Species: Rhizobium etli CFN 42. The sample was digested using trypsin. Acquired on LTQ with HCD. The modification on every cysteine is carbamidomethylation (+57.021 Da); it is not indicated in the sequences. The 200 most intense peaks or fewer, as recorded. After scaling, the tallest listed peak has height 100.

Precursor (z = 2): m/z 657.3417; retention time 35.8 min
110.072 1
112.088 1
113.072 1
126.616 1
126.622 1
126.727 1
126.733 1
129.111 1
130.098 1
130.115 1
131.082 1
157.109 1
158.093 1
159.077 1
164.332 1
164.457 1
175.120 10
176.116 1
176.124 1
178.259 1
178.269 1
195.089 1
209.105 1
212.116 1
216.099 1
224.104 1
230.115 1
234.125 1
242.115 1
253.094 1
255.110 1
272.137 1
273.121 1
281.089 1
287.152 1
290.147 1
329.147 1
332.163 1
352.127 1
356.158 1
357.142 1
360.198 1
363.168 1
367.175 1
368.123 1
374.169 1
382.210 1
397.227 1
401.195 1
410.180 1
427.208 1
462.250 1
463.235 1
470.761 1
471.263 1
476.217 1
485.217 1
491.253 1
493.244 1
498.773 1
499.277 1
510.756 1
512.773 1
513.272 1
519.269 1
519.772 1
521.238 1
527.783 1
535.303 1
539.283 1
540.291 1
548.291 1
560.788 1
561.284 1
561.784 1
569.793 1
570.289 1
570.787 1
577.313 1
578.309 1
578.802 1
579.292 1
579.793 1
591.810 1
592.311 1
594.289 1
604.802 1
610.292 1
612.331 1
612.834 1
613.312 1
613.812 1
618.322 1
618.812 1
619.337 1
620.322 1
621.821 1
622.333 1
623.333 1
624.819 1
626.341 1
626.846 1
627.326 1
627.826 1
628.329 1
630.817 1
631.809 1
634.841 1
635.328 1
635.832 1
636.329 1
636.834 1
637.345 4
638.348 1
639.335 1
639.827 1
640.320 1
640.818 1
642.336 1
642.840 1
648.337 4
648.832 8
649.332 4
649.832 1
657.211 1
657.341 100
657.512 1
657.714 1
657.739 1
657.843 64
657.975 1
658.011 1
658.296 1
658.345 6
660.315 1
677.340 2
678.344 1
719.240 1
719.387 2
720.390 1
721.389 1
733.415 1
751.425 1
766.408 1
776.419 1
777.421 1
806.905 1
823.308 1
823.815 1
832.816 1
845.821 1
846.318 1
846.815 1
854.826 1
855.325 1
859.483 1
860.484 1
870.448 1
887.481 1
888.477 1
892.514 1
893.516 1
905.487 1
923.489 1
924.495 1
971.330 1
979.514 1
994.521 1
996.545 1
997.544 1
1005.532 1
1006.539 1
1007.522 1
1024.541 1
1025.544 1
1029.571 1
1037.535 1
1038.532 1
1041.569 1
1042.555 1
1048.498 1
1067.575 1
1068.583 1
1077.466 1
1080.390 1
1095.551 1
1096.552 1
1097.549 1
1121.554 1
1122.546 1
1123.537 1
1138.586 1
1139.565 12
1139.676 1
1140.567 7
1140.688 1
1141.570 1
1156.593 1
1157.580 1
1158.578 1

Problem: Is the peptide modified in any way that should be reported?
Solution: No, none to report.

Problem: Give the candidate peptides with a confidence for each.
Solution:
- ASTNFRPLHDR - 99%

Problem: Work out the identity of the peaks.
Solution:
657.341	precursor++
1139.565	b10
175.120	y1
648.832	precursor-NH3++
1140.567	b10 13C
648.337	precursor-H2O++
637.345	y5
649.332	precursor-NH3++ 13C
677.340	b6
1024.541	b9
923.489	y7-NH3
638.348	y5 13C
110.072	imm(H)
776.419	y6-NH3
290.147	y2
569.793	y9-NH3++
887.481	b8
1037.535	y8-NH3
519.269	y8-NH3++
678.344	b6 13C
1141.570	b10 13C2
1122.546	b10-NH3
176.124	y1 13C
253.094	internal-HD
242.115	b3-H2O
427.208	y3
1138.586	y9-NH3
619.337	y5-H2O
1038.532	y8-NH3 13C
1025.544	b9 13C
1121.554	b10-H2O
578.309	y9++
924.495	y7-NH3 13C
470.761	y7++
649.832	precursor-NH3++ 13C2
613.312	y10-NH3++
273.121	y2-NH3
410.180	y3-NH3
620.322	y5-NH3
216.099	internal-TN
158.093	y1-NH3
888.477	b8 13C
157.109	y1-H2O
859.483	a8
112.088	imm(R-NH3)
561.284	b10-H2O++
519.772	y8-NH3++ 13C
777.421	y6-NH3 13C
613.812	y10-NH3++ 13C
397.227	y6++
159.077	b2
512.773	b9++
374.169	b4
521.238	b5
527.783	y8++
660.315	b6-NH3
463.235	internal-PLHD
272.137	y2-H2O
860.484	a8 13C
493.244	a5
471.263	y7++ 13C
996.545	a9
462.250	y7-NH3++
131.082	a2
561.784	b10-H2O++ 13C
357.142	b4-NH3
997.544	a9 13C
513.272	b9++ 13C
621.821	y10++
540.291	y4
356.158	b4-H2O
870.448	b8-NH3
363.168	internal-TNF

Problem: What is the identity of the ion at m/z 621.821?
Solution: At m/z 621.821: y10++, corresponding to the last 10 residues (STNFRPLHDR), charge 2+.

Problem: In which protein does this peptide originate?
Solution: Co-chaperonin GroES (groESch1, Q2KBZ6), residues 2 to 12.